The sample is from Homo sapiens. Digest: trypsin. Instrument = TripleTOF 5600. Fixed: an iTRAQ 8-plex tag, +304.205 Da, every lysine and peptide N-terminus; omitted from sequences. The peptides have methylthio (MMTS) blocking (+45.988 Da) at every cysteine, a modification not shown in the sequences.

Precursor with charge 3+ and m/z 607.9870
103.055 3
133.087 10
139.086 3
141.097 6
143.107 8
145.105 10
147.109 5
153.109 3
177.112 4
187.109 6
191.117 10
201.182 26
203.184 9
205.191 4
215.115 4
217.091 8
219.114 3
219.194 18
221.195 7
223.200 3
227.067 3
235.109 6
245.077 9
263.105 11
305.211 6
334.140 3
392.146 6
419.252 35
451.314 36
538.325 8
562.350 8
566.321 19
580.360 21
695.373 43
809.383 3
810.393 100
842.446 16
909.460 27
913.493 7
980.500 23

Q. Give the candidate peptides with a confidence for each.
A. NFEDVAFDEK (prob. 99%)

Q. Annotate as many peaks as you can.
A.
mz,ion
191.117,internal-AF-CO
219.114,internal-AF
227.067,internal-ED-H2O
245.077,internal-ED
305.211,tag ion
334.140,internal-AFD
392.146,internal-FED
419.252,b1
451.314,y1
538.325,a2
562.350,y2-H2O
566.321,b2
580.360,y2
695.373,b3
810.393,b4
842.446,y4
909.460,b5
913.493,y5
980.500,b6

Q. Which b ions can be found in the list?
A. b1, b2, b3, b4, b5 and b6.

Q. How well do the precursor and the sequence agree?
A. Error in ppm: -0.8 (calculated m/z 607.9875).

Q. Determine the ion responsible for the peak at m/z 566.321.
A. m/z 566.321 is labelled b2, which refers to the first 2 residues (NF), charge 1+.

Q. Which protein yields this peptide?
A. Protein disulfide-isomerase (P4HB, P07237), residues 376 to 385.